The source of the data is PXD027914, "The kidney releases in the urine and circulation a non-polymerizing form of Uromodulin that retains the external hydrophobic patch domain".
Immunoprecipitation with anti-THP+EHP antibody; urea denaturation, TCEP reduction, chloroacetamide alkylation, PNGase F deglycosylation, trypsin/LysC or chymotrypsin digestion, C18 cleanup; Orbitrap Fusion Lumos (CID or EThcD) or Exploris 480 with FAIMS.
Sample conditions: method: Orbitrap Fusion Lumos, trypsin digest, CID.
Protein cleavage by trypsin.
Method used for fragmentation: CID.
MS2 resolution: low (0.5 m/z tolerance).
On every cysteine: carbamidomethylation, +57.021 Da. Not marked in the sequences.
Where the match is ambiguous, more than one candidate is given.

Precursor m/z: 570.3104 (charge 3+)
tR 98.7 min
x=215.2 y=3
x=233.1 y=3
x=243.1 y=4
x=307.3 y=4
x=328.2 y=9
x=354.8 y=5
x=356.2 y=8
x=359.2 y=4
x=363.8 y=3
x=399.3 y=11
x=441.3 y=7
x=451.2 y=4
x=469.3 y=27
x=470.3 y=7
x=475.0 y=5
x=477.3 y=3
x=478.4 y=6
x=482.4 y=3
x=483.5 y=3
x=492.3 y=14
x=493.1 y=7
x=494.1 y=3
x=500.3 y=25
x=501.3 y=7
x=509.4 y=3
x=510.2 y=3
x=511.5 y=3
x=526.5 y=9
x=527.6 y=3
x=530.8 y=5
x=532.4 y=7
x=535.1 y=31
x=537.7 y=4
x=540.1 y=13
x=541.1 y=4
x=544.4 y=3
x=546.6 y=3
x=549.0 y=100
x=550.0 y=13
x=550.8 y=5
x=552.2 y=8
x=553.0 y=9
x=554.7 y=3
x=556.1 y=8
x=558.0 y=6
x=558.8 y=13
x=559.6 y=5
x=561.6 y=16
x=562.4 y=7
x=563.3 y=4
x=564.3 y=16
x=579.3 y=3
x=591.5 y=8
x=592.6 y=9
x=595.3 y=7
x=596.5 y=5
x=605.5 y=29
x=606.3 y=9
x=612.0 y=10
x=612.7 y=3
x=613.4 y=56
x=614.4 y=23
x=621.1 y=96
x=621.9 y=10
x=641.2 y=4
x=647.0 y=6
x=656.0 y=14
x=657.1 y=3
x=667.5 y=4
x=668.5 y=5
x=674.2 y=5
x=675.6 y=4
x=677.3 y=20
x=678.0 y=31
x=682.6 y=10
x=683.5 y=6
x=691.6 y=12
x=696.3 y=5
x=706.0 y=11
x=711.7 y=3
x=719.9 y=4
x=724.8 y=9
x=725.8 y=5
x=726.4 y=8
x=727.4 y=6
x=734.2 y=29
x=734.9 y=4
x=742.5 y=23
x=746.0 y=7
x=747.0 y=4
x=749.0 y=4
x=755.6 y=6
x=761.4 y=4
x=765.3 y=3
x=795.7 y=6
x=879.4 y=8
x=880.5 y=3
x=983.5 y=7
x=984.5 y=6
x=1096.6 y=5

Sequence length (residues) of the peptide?
Residues: 17.

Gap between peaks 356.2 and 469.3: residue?
A residue mass of 113.1, that of leucine or isoleucine (L/I), matches the observed gap of 113.1.

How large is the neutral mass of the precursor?
1707.909 Da [(m/z − 1.00728) × 3].

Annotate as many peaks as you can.
328.2 = y3, 500.3 = y5, 613.4 = y6, 726.4 = y7, 535.1 = y9(2+), 592.6 = y10(2+), 621.1 = y11(2+), 677.3 = y12(2+), 734.2 = y13(2+), 243.1 = b4, 356.2 = b5, 469.3 = b6, 983.5 = b10, 492.3 = b10(2+), 1096.6 = b11, 549.0 = b11(2+), 605.5 = b12(2+), 656.0 = b13(2+), 691.6 = b14(2+), 612.0 = y11-H2O(2+), 540.1 = b11-H2O(2+), 682.6 = b14-H2O(2+), 399.3 = y4 or b9(2+), 564.3 = prec-H2O(3+), 470.3 = b6+i, 501.3 = y5+i, 614.4 = y6+i, 984.5 = b10+i

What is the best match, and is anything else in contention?
GGGALLGDRWILTAAHT (confident)

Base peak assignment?
m/z 549.0 is identified as b11(2+), representing the first 11 residues (GGGALLGDRWI), charge 2+.